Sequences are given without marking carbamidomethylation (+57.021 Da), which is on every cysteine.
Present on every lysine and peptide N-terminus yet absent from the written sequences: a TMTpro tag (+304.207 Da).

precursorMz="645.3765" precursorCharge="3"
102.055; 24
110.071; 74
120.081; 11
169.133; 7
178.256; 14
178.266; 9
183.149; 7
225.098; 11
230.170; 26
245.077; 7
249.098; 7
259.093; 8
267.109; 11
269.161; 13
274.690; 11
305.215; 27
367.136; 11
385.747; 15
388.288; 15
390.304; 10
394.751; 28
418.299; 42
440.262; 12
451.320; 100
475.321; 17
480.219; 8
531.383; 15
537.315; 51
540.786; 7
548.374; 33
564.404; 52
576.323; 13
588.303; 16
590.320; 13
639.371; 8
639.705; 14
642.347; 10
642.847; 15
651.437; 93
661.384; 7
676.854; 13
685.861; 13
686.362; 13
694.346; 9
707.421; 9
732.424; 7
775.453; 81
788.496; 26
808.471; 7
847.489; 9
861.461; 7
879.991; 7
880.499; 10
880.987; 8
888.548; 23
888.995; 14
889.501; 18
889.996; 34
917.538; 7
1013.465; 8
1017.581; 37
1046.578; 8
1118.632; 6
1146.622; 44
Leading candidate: ILDEIEEHSIK
Confidence: 99%
Elemental formula: C74[13C]14H146N16[15N]4O27 | Calculated mass: 1933.1017 Da | Precursor error: +3.1 ppm | Bonds covered: 9 of 10 | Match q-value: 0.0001 | Protein's organism: Mus musculus | Residues whose order the peaks leave open: D3-E4
Peak identities:
102.055 → imm(E)
110.071 → imm(H)
225.098 → internal HS
245.077 → internal DE
249.098 → internal EH-H2O
259.093 → internal EE
267.109 → internal EH
305.215 → tag ion
385.747 → y_4-H2O++
390.304 → a_1
394.751 → y_4++
418.299 → b_1
451.320 → y_1
531.383 → b_2
564.404 → y_2
639.371 → prec-H2O+++
639.705 → prec-NH3+++
642.347 → b_8++
642.847 → b_8++ iso1
651.437 → y_3
676.854 → b_9-H2O++
685.861 → b_9++
686.362 → b_9++ iso1
775.453 → b_4
788.496 → y_4
917.538 → y_5
1017.581 → b_6
1046.578 → y_6
1118.632 → a_7
1146.622 → b_7

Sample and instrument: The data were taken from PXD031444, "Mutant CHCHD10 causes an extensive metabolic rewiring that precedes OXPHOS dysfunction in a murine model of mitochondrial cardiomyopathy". Species sampled: Mus musculus. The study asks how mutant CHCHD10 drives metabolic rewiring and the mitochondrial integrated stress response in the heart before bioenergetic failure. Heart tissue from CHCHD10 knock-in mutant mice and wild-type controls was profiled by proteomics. Sample conditions: material: heart. Enzymatic digestion was performed using trypsin. Instrument = Orbitrap Fusion Lumos; fragmentation = HCD.